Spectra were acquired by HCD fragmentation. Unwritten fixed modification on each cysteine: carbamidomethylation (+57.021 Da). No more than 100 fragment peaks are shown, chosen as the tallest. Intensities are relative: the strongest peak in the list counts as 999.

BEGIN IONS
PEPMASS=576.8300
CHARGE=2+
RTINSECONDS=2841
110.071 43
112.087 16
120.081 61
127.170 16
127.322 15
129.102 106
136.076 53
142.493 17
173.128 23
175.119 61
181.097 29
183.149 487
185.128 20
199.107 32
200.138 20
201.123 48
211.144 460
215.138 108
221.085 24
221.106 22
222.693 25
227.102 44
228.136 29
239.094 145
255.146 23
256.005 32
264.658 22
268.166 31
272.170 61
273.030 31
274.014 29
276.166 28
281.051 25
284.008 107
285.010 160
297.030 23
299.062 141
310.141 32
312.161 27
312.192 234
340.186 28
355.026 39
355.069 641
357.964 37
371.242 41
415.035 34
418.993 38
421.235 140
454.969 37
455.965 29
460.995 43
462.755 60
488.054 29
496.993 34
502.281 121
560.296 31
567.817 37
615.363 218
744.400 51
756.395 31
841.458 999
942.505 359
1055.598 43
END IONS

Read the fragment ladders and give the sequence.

Converting the precursor at m/z 576.8300 (2+) to neutral mass gives 1151.645 Da.

y fragments, read from the C-terminus, starting with one water and one proton (19.018):
y1 175.119: +156.101 = R
y2 272.170: +97.051 = P
y3 371.242: +99.072 = V
y4 502.281: +131.039 = M
y5 615.363: +113.082 = L/I
y6 744.400: +129.037 = E
y7 841.458: +97.058 = P
y8 942.505: +101.047 = T
y9 1055.598: +113.093 = L/I
Mass difference, last y ion to MH+: 97.05 = P

Starting from a proton (1.007), the b series reads from the N-terminus:
b2 211.144: +210.137 = a gap that may be L/I + P (this step gives no order)
b3 312.192: +101.048 = T

Peptide matched to the spectrum: PLTPELMVPR, computed mass 1151.637 Da. The mass differences alone cannot distinguish L from I.

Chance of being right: 90%
Annotated peaks: y(7) 841.458, a(2) 183.149, b(2) 211.144, y(8) 942.505, b(3) 312.192, y(5) 615.363, y(7)^2+ 421.235, y(4) 502.281, LT internal 215.138, y(1) 175.119, y(2) 272.170, y(8)-H2O^2+ 462.755, y(6) 744.400, PE internal 227.102, y(9) 1055.598, y(3) 371.242, p-H2O^2+ 567.817, TP internal 199.107, TP-H2O internal 181.097, PEL internal 340.186, y(2)-NH3 255.146, immonium R-NH3 112.087